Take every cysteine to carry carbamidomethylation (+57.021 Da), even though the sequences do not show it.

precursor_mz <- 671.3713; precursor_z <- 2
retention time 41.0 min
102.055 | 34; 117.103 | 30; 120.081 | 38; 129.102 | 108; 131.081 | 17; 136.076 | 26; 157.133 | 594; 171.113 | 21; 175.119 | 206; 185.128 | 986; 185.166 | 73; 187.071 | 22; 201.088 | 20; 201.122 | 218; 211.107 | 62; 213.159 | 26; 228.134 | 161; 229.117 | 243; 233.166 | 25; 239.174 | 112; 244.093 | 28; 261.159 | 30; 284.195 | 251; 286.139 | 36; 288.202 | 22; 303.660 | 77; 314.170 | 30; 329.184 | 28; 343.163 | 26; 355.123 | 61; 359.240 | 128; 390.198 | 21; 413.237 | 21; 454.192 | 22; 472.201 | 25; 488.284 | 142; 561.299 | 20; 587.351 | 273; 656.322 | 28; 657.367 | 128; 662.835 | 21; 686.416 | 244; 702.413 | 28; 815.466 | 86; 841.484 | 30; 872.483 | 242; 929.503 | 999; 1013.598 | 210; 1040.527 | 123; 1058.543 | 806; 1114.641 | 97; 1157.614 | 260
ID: ALVEGGEVVEALR
Probability correct: 99%
Lower-ranked matches: n/a
Chemical formula: C58H100N16O20 | Monoisotopic mass: 1340.7300 Da | Error: -1.4 ppm | Explained intensity: 82% | Backbone bonds with an ion: 11 of 12 | Observed mass: 1340.728 Da | Order not fixed by the main ion series: A1-L2
Labelled peaks:
175.12,y(1) +R
288.20,y(2) +L
359.24,y(3) +A
488.28,y(4) +E
587.35,y(5) +V
686.42,y(6) +V
815.47,y(7) +E
872.48,y(8) +G
929.50,y(9) +G
1058.54,y(10) +E
1157.61,y(11) +V
185.13,b(2) +AL
284.20,b(3) +V
413.24,b(4) +E
656.32,b(7) +GGE
1040.53,y(10)-18
157.13,a(2)
185.17,internal LV-28
187.07,internal EG
201.09,internal EA
201.12,internal VE-28
211.11,internal VE-18
213.16,internal LV
229.12,internal VE
244.09,internal EGG
286.14,internal VEG
314.17,internal EAL
343.16,internal VEGG
102.06,imm. E
Apparently also in the isolation window: VQTPTLSIVVER, charge 2, m/z 671.39; its peaks: b(2) 228.13, b(3) 329.18, y(6) 702.41, y(9) 1013.60, y(10) 1114.64

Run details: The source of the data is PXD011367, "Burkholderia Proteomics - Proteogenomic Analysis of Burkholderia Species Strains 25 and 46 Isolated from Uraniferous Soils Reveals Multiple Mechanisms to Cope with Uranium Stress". Material from Burkholderia sp. H5.7(2011) was analysed. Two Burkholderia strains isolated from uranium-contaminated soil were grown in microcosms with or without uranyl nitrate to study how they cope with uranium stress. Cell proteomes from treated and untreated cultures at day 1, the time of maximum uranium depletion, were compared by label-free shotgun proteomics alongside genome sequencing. Sample details: strain: SRS-46; genome: SAMN08567954; material: cells; treatment: uranyl nitrate; dose: 1000 µM uranium; time: 1 day; medium: 4 M medium with 0.04% yeast extract. Protein digestion was performed with trypsin. Instrument: Q Exactive.